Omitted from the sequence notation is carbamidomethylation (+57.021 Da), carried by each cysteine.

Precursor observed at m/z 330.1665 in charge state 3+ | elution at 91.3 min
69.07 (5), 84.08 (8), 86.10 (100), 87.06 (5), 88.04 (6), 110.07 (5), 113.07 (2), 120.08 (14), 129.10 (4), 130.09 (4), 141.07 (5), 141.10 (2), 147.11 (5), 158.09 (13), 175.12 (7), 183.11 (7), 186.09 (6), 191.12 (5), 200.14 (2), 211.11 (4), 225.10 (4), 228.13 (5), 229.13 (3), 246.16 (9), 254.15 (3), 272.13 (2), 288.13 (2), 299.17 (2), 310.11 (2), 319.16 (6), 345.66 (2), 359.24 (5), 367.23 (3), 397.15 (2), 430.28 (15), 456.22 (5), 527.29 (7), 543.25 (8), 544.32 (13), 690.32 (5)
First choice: INAFSHGDK
Chance of being right: 99%
PTMs: none | Molecular formula: C43H65N13O14 | Calculated monoisotopic mass: 987.4774 Da | Mass error: +0.3 ppm | Bonds covered: 6 of 8 | Stretches of unproven order: I1-N2, G7-D8
Fragment ions:
mz,ion
84.08,immonium K-NH3
86.10,immonium L/I
87.06,immonium N
88.04,immonium D
110.07,immonium H
120.08,immonium F
129.10,y1-H2O
130.09,y1-NH3
147.11,y1
158.09,int. NA-CO
186.09,int. NA
200.14,a2
211.11,b2-NH3
225.10,int. SH
228.13,b2
272.13,y5 2+
299.17,b3
310.11,int. HGD
319.16,y3
345.66,y6 2+
397.15,int. SHGD
456.22,y4
543.25,y5
690.32,y6

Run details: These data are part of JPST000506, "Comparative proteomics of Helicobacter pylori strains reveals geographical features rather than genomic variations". Sample details: organism: Helicobacter pylori. Digest: trypsin.